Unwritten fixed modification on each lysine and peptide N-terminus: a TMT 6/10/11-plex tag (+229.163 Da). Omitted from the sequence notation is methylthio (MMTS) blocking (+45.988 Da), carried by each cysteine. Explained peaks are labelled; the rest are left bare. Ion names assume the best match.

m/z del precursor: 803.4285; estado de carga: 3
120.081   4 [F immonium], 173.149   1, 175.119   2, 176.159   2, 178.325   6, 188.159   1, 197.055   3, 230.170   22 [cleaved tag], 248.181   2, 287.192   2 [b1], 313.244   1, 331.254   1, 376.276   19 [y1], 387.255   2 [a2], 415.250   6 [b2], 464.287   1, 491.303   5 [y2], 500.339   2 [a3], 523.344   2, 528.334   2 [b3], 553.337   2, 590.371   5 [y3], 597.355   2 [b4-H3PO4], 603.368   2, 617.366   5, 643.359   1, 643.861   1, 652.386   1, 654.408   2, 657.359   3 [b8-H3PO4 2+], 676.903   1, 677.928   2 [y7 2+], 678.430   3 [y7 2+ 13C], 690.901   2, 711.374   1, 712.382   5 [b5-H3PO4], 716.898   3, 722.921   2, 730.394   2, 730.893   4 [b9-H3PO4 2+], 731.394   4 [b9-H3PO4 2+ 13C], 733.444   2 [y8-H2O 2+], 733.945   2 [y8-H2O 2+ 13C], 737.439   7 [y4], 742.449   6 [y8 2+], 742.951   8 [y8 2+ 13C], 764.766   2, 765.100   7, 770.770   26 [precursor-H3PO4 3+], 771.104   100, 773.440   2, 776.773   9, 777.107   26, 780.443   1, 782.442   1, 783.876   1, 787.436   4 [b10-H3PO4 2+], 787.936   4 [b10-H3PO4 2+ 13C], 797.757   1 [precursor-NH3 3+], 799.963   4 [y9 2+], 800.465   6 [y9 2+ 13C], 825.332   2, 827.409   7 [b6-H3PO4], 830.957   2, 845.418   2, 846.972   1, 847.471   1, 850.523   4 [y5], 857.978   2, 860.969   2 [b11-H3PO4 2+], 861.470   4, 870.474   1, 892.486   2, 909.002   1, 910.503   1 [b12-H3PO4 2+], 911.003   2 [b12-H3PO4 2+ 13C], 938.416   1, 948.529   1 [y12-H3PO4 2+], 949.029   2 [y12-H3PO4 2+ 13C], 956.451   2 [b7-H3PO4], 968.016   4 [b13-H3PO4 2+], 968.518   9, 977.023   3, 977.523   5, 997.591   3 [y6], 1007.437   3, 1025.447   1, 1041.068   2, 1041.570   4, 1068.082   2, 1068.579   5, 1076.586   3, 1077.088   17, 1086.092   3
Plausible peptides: {"GQLS[+79.9663]DDEKFLFVDK": "high"}
Modifications: phosphorylation on S4; Formula: C98[13C]12H174N20[15N]3O34P; Error: -0.3 ppm; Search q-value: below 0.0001; From protein: Myosin-11 (Myh11, O08638)

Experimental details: The sample is from Mus musculus. Recorded for this sample: strain: C57BL/6J; material: quadriceps muscle; extract: TiO2 phosphopeptide enrichment (acetyl-lysine flow-through); sex: male; mixed groups: young, aged, aged + Corylin, pooled reference. Digested with trypsin. Spectra from Orbitrap Fusion Lumos.